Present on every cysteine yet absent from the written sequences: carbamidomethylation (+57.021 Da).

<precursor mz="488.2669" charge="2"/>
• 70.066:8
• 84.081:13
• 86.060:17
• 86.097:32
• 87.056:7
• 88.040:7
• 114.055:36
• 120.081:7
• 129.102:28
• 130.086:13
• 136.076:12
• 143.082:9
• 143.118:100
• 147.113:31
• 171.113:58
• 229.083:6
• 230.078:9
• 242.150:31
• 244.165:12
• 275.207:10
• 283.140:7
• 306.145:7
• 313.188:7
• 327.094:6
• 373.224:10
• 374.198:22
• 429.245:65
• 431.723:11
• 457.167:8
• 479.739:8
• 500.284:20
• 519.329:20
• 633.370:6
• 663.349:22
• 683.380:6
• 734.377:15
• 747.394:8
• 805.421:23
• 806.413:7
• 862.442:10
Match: GIAAYAPGQK - 99%
PTMs: none | Mass error: +0.7 ppm | Share of listed intensity explained: 68% | Cleavages seen: 6 of 9 | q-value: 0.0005 | Measured neutral mass: 974.519 Da
Ion assignments:
- 143.118: a2
- 429.245: y4
- 171.113: b2
- 86.097: immonium L/I
- 242.150: b3
- 147.113: y1
- 129.102: y1-H2O
- 805.421: y8
- 663.349: y6
- 500.284: y5
- 734.377: y7
- 84.081: immonium K-NH3
- 130.086: y1-NH3
- 136.076: immonium Y
- 143.082: AA internal
- 70.066: immonium P
- 313.188: b4
- 283.140: PGQ internal
- 306.145: AAY internal

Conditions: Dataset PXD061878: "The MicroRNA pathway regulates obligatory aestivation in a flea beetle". Species of origin: Psylliodes chrysocephalus. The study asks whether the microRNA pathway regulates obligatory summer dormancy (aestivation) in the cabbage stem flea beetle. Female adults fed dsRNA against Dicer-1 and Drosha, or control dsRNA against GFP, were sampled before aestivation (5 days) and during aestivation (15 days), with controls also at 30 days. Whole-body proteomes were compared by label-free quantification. Recorded for this sample: material: whole body, adult females (pool of 4). The digest was prepared with trypsin. The spectra come from Q Exactive, and fragmentation was by HCD.